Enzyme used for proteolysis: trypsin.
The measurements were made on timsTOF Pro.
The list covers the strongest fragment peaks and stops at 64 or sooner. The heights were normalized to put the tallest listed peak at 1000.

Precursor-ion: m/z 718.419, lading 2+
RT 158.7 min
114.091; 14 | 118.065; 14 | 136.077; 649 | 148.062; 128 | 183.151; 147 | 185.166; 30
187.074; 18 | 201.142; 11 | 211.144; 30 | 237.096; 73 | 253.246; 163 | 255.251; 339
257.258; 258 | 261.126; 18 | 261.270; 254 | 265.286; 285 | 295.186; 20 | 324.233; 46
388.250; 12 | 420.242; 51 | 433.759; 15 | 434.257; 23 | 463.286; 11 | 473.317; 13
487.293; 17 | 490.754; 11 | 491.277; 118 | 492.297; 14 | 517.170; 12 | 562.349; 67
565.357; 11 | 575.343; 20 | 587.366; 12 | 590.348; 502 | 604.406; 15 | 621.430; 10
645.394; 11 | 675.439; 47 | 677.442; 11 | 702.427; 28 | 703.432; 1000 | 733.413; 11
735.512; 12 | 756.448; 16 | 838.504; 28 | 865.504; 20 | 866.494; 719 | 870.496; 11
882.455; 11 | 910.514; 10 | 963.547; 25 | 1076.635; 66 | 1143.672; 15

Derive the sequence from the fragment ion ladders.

A precursor at m/z 718.419 with charge 2+ means a neutral mass of 1434.823 Da.

b ladder as read from the N-terminus, with a proton (1.007) as the base:
b1 420.242: +419.235 = D with the terminal +304.21
b2 491.277: +71.035 = A
b3 590.348: +99.071 = V
b4 703.432: +113.084 = L/I
b5 866.494: +163.062 = Y
b6 963.547: +97.053 = P
b7 1076.635: +113.088 = L/I
The last b ion falls 341.19 short of MH+ minus water, which corresponds to an open gap

Reading, N- to C-terminus: (tmtpro)-DAVLYPL(341.19 Da) (unresolved stretches are given as masses). Leu and Ile weigh the same, so both are written L.

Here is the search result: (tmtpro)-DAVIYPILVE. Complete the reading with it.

Gap 341.19 -> LVE (341.195)
Total: 1434.829 Da calculated, 1434.823 Da from the precursor.

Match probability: 99%
Matched peaks: 148.062 -> y1+; 733.413 -> y6+; 420.242 -> b1+; 491.277 -> b2+; 590.348 -> b3+; 703.432 -> b4+; 866.494 -> b5+; 963.547 -> b6+; 1076.635 -> b7+; 463.286 -> a2+; 562.349 -> a3+; 675.439 -> a4+; 838.504 -> a5+; 183.151 -> int PI-CO; 211.144 -> int PI; 261.126 -> int YP; 487.293 -> int IYPI; 136.077 -> immonium Y